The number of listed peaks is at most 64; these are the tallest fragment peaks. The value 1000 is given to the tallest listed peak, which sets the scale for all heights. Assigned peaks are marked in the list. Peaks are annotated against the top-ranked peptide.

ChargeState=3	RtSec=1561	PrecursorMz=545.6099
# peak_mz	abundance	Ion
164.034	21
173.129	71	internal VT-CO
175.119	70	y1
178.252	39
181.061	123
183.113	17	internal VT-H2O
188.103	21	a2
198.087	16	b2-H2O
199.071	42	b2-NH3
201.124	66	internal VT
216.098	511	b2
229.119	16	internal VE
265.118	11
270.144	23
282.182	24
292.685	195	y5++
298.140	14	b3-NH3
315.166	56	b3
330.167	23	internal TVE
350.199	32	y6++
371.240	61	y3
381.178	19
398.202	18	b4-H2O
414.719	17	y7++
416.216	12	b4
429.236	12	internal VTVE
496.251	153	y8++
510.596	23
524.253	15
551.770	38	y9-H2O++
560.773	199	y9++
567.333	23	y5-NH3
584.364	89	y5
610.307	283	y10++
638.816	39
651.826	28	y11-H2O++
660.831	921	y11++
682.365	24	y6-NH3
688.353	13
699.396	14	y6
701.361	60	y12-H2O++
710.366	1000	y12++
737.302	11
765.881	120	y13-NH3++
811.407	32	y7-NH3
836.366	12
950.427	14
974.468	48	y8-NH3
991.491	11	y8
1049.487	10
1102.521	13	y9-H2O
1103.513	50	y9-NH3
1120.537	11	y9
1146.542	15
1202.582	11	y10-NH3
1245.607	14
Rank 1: SQVTVEYEDGRPVR (confident, 99%)
Elemental formula: C69H111N21O25
Theoretical neutral mass: 1633.8060 Da
Matched intensity: 91%
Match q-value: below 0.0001
Neutral mass: 1633.808 Da
Residues the ladder does not order: S1-Q2, G10-R11, P12-V13

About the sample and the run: Origin (species): Moorella thermoacetica ATCC 39073. Experimental condition: strain: ATCC 39073. The protease here was trypsin. Instrument = Orbitrap Fusion Lumos; fragmentation = HCD.